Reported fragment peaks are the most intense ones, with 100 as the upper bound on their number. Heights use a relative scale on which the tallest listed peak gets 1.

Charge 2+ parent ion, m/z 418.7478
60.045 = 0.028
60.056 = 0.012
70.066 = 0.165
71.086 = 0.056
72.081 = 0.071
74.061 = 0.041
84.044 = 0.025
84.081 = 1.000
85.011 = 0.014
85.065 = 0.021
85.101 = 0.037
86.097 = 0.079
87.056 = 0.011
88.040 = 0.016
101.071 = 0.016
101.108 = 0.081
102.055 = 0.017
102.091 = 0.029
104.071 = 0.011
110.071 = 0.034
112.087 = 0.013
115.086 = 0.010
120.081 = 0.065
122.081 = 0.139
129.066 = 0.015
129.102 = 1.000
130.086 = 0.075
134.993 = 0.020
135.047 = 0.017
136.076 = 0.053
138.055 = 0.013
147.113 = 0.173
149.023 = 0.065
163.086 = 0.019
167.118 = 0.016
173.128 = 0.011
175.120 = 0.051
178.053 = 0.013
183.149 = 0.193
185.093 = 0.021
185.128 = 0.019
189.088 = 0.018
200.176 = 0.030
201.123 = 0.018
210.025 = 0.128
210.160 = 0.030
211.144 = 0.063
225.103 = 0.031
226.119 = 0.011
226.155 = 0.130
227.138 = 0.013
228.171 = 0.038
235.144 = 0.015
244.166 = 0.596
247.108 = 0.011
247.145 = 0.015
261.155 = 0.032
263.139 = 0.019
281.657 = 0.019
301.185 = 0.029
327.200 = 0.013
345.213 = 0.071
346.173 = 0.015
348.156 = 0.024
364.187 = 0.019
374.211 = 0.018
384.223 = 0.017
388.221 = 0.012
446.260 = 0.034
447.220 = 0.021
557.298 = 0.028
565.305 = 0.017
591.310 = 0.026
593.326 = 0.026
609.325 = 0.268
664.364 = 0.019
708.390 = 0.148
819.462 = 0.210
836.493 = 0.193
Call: KVYTTPK, probability 99%
Modified residues: none; Molecular formula: C39H65N9O11; Share of listed intensity explained: 71%; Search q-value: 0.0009; Organism: Saccharomyces cerevisiae; Order taken from the database: none
Fragment matches:
ion	m/z
immonium P	70.066
immonium V	72.081
immonium T	74.061
immonium K-NH3	84.081
a1	101.108
y1-H2O	129.102
y1-NH3	130.086
immonium Y	136.076
y1	147.113
a2	200.176
b2-H2O	210.160
b2-NH3	211.144
y2-H2O	226.155
y2-NH3	227.138
b2	228.171
y2	244.166
y3-H2O	327.200
y3	345.213
int. VYT	364.187
b3-NH3	374.211
y4	446.260
y5-H2O	591.310
b5	593.326
y5	609.325
y6	708.390
precursor	836.493

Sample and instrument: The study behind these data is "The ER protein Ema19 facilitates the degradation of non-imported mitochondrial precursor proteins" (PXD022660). The study covers Chlamydomonas reinhardtii and Saccharomyces cerevisiae. Conditions of this sample: material: cell lysate; medium: full medium with 2% glucose; extract: GFP-Trap co-immunoprecipitation, on-bead tryptic digest. The protein sample was treated with trypsin for digestion. Which instrument? Q Exactive HF. These are deconvoluted peaks, so an ion of higher charge, the precursor included, can appear at its 1+ m/z.